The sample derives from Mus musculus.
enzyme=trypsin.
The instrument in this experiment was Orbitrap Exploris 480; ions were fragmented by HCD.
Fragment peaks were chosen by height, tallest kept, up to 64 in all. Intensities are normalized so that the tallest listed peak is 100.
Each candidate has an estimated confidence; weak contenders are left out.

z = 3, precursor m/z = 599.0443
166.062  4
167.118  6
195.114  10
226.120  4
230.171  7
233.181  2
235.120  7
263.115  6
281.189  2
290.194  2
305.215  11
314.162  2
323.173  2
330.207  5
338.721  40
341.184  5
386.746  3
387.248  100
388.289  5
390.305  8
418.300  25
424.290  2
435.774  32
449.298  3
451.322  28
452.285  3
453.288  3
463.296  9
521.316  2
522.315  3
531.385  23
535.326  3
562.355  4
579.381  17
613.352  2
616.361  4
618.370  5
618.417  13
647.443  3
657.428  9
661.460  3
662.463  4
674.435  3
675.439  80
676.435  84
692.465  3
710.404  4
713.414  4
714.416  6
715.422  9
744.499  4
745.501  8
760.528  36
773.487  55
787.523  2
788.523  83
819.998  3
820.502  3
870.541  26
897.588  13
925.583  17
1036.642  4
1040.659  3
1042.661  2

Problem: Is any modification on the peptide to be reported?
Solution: Yes; a TMTpro tag on the N-terminus and a TMTpro tag on K11.

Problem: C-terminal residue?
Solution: K, that is, lysine.

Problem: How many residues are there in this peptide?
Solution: The peptide is 11 residues long.

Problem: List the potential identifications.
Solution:
#1 (tmtpro)-LISGIHPPPQK(tmtpro), 0.99

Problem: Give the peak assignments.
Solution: 451.322 -> y(1), 579.381 -> y(2), 290.194 -> y(2)++, 676.435 -> y(3), 338.721 -> y(3)++, 773.487 -> y(4), 387.248 -> y(4)++, 870.541 -> y(5), 435.774 -> y(5)++, 418.300 -> b(1), 531.385 -> b(2), 618.417 -> b(3), 675.439 -> b(4), 788.523 -> b(5), 925.583 -> b(6), 463.296 -> b(6)++, 562.355 -> y(2)-NH3, 330.207 -> y(3)-NH3++, 657.428 -> b(4)-H2O, 390.305 -> a(1), 647.443 -> a(4), 760.528 -> a(5), 897.588 -> a(6), 167.118 -> internal PP-CO, 195.114 -> internal PP, 226.120 -> internal PQ, 235.120 -> internal HP, 323.173 -> internal PPQ, 305.215 -> intact tag